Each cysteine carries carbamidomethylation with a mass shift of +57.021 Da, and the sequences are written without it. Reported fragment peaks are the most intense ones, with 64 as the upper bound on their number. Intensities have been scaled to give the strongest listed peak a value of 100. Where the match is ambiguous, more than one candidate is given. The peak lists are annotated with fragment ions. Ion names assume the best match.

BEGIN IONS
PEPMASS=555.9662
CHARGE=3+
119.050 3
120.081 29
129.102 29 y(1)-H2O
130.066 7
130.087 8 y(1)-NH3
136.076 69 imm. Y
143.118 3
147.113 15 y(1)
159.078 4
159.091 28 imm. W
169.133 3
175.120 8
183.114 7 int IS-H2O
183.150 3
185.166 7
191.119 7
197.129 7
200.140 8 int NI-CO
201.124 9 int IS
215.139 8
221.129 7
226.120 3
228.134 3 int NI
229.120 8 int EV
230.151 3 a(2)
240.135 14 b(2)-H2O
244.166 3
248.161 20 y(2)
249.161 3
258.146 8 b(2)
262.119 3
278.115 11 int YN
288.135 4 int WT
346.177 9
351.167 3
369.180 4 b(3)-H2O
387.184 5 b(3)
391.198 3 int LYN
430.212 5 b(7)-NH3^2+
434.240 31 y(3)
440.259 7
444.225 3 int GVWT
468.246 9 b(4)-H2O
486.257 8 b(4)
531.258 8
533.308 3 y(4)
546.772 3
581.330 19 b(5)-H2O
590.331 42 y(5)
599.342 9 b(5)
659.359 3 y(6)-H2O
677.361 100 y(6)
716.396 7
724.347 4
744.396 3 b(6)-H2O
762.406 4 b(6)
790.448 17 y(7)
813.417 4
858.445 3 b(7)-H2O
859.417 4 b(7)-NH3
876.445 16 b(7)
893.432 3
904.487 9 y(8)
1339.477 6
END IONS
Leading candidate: EKEVLYNISGVWTK, firm
Modifications: none; Formula: C77H120N18O23; Calculated mass: 1664.8774 Da; Bond coverage: 12 of 13; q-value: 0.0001; From protein: Uncharacterized protein (BJF96_g5127, A0A2J8E0V4); Organism: Verticillium dahliae; Measured neutral mass: 1664.877 Da; Order taken from the database: E1-K2

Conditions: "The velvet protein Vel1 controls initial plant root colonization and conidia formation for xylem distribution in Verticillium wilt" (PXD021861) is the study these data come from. Taxonomy: Verticillium dahliae JR2. Experimental condition: strain: JR2; material: mycelium; medium: potato dextrose medium; time: 72 h growth; extract: GFP-Trap affinity pull-down. The proteins underwent trypsin digestion. The data come from Q Exactive HF. The software merged each recognised isotope cluster into one peak at charge 1.